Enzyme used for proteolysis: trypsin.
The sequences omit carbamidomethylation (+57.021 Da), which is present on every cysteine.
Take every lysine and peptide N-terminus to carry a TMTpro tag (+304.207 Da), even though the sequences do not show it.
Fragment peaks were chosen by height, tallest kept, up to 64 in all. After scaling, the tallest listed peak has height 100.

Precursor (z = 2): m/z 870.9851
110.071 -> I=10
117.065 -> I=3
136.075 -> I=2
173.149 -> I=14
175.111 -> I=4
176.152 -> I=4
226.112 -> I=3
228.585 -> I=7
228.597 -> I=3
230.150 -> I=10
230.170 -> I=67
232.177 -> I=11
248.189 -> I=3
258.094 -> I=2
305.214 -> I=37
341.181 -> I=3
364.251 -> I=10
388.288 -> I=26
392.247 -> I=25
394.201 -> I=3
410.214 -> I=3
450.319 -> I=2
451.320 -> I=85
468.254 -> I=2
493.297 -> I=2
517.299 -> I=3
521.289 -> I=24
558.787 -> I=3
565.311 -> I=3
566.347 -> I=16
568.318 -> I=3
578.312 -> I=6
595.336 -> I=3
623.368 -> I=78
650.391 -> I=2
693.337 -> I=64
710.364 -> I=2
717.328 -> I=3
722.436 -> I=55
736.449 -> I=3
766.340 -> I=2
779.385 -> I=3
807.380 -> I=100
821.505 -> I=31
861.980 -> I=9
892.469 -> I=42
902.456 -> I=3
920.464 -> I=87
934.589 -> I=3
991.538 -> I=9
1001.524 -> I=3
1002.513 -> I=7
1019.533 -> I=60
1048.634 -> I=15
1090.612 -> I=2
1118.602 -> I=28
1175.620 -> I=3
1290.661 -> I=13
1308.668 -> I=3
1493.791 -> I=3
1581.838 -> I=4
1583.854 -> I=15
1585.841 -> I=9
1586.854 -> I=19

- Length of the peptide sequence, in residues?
  Peptide length = 11 residues.

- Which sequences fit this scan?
  SEGDNIVVGDK - 0.99

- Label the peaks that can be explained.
    305.214 intact tag
  364.251 a1
  392.247 b1
  451.320 y1
  493.297 a2
  521.289 b2
  566.347 y2
  578.312 b3
  623.368 y3
  693.337 b4
  722.436 y4
  779.385 a5
  807.380 b5
  821.505 y5
  861.980 precursor-H2O++
  892.469 a6
  902.456 b6-H2O
  920.464 b6
  934.589 y6
  991.538 a7
  1001.524 b7-H2O
  1002.513 b7-NH3
  1019.533 b7
  1048.634 y7
  1090.612 a8
  1118.602 b8
  1175.620 b9

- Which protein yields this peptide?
  Inositol 1,4,5-trisphosphate-gated calcium channel ITPR2 (ITPR2, Q14571), residues 171 to 181.

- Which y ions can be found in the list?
  y1, y2, y3, y4, y5, y6 and y7.

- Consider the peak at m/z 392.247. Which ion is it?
  At m/z 392.247: b1, corresponding to the first residue (S), charge 1+.

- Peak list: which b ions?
  b1, b2, b3, b4, b5, b6, b7, b8 and b9.